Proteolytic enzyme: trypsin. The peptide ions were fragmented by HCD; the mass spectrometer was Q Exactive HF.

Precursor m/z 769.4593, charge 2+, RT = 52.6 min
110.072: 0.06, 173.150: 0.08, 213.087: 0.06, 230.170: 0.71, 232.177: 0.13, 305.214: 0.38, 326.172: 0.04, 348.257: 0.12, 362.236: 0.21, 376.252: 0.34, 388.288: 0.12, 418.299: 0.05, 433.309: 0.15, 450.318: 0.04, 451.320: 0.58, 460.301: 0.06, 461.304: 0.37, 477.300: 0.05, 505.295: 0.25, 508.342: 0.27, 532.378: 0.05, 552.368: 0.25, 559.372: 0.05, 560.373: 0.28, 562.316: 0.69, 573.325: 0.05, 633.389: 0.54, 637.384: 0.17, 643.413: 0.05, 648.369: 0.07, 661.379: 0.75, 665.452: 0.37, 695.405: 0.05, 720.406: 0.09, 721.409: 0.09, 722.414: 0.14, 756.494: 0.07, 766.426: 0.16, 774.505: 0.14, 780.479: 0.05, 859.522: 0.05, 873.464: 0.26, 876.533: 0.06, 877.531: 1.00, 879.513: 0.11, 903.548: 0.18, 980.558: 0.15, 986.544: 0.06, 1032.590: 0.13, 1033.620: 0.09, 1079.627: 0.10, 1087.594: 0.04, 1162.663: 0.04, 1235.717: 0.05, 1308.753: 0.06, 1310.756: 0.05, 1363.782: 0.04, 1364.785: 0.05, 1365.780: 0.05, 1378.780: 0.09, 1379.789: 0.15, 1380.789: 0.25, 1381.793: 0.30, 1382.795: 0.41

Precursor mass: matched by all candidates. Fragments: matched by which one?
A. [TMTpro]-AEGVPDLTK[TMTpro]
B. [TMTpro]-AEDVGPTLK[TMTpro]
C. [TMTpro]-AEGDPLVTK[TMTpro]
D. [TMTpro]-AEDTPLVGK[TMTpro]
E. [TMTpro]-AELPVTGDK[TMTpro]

Selected: A, [TMTpro]-AEGVPDLTK[TMTpro]. Number of matched b and y ions: 14 for A, 8 for B, 9 for C, 7 for D and 6 for E.

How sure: near certain
Peak annotations:
- internal PD, 213.09
- tag ion, 305.21
- internal PDL, 326.17
- a1+, 348.26
- b1+, 376.25
- y1-H2O+, 433.31
- y1+, 451.32
- a2+, 477.30
- b2+, 505.30
- y2+, 552.37
- b3+, 562.32
- y8-NH3++, 573.33
- a4+, 633.39
- b4+, 661.38
- y3+, 665.45
- y4+, 780.48
- y5-H2O+, 859.52
- b6+, 873.46
- y5+, 877.53
- b7+, 986.54
- y7+, 1033.62
- b8+, 1087.59
- y8+, 1162.66